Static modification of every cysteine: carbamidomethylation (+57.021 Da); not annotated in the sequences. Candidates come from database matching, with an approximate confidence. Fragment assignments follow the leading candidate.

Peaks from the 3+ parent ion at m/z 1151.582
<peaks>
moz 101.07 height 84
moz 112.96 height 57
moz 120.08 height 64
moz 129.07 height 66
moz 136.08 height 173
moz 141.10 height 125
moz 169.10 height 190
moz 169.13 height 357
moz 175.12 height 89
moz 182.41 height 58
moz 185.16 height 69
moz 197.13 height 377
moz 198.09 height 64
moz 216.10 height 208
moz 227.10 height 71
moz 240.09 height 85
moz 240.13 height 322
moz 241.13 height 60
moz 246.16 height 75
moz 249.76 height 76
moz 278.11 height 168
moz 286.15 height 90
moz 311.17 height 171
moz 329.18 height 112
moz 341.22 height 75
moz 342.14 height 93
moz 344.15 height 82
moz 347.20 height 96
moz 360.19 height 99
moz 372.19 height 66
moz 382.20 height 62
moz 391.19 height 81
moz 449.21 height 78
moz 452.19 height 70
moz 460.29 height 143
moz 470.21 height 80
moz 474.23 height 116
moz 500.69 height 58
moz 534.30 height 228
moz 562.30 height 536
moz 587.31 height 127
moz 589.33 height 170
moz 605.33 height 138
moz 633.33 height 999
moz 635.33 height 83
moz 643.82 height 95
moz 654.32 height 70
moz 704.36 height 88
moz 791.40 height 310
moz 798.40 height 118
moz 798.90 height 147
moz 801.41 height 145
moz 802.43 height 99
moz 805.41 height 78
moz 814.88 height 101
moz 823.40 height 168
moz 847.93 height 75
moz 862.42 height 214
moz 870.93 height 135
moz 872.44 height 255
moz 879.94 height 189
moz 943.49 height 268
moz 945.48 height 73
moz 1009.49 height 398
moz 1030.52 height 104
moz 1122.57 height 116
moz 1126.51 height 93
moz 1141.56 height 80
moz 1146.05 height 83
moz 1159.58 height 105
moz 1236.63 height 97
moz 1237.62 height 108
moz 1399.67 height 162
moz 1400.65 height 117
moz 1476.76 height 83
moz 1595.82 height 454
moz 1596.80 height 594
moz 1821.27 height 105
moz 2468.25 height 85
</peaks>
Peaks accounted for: y(1) at 175.12; y(2) at 246.16; y(3) at 347.20; y(4) at 460.29; y(5) at 589.33; y(6) at 704.36; y(7) at 791.40; y(8) at 862.42; y(9) at 1009.49; y(10) at 1122.57; y(11) at 1236.63; y(12) at 1399.67; y(14) at 1595.82; y(14)^2 at 798.40; y(15)^2 at 847.93; b(2) at 286.15; b(3) at 449.21; b(4) at 562.30; b(5) at 633.33; b(7) at 801.41; b(9) at 943.49; b(10) at 1030.52; b(12)^2 at 643.82; b(16)^2 at 823.40; b(17)^2 at 879.94; b(11)-NH3 at 1141.56; b(16)-NH3^2 at 814.88; b(17)-H2O^2 at 870.93; a(4) at 534.30; a(5) at 605.33; internal AP-CO at 141.10; internal AP at 169.10; internal VP-CO at 169.13; internal VP at 197.13; internal SQ-H2O at 198.09; internal SQ at 216.10; internal APA at 240.13; internal YN at 278.11; internal APAA at 311.17; internal SQL at 329.18; internal QLV at 341.22; internal PVY at 360.19; internal YNI at 391.19; internal PVYN at 474.23; internal PVYNI at 587.31; Imm-Q at 101.07; Imm-F at 120.08; Imm-Y at 136.08; y(14)^2 M+1 at 798.90; y(11) M+1 at 1237.62
Suggested sequence: REYIAPAAASQQGSSQLVPVYNIFASDELTAR (confidence 99%)
Bonds covered: 23 of 31
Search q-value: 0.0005

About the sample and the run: Digestion of the proteins employed trypsin. The instrument was Q Exactive, and the fragmentation method was HCD.